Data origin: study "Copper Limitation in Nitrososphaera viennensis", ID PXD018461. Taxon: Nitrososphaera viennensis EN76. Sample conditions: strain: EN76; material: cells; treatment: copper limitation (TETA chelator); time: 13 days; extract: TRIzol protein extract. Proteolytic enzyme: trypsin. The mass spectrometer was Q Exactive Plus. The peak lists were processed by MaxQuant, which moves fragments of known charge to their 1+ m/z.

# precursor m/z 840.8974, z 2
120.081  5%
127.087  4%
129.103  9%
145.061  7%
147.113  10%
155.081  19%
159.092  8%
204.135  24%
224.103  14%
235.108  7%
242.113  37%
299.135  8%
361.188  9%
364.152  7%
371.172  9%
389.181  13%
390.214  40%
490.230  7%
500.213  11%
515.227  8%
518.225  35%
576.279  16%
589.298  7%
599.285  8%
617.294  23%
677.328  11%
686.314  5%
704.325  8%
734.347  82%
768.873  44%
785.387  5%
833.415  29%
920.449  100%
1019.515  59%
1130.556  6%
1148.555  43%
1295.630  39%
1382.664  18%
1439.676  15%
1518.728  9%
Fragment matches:
147.113 → y1
204.135 → y2
390.214 → y3
576.279 → y5
677.328 → y6
734.347 → y7
833.415 → y8
920.449 → y9
1019.515 → y10
1148.555 → y11
1295.630 → y12
1382.664 → y13
1439.676 → y14
768.873 → y15++
145.061 → b2
242.113 → b3
299.135 → b4
129.103 → y1-H2O
1130.556 → y11-H2O
1518.728 → y15-H2O
224.103 → b3-H2O
515.227 → b6-H2O
127.087 → int. PG-CO
155.081 → int. PG
235.108 → int. SF
364.152 → int. SFE
389.181 → int. PGSF
518.225 → int. PGSFE
617.294 → int. PGSFEV
120.081 → immonium F
159.092 → immonium W
What it could be:
1. GSPGSFEVSVGTGEWGK - confident, 99%
PTMs: none
Explained intensity: 92%
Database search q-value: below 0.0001
Protein match: Zinc-ribbon domain-containing protein (NVIE_018880, A0A060HRI8)